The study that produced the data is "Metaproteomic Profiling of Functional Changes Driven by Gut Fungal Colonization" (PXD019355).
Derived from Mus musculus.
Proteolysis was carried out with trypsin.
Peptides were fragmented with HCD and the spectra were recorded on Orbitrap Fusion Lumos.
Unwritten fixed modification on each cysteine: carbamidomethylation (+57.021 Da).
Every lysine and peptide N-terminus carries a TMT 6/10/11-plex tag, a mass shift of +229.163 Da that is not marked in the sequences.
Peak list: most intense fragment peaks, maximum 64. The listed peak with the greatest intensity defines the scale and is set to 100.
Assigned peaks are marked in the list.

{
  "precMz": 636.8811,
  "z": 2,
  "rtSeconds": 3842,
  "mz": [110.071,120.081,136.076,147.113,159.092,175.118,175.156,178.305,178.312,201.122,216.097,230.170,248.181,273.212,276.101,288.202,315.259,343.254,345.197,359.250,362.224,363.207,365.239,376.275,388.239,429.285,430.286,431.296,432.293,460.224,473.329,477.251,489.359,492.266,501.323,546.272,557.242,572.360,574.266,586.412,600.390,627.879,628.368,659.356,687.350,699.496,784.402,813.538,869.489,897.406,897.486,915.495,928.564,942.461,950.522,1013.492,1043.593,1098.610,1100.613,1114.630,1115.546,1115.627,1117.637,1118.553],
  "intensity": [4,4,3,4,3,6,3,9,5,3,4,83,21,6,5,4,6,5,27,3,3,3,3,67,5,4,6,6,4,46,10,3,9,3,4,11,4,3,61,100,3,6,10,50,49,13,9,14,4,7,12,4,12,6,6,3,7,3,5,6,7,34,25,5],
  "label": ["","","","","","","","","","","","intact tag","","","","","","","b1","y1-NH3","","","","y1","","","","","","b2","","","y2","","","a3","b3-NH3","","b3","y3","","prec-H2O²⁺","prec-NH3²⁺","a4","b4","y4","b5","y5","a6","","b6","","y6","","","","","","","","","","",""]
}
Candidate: DDNLPIK, secure
Mods: only the fixed ones; Theoretical neutral mass: 1271.7491 Da; Precursor error: -1.1 ppm; Cleavages seen: 6 of 6; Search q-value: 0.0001; Source protein: CD2-associated protein (Cd2ap, Q9JLQ0); Neutral mass: 1271.748 Da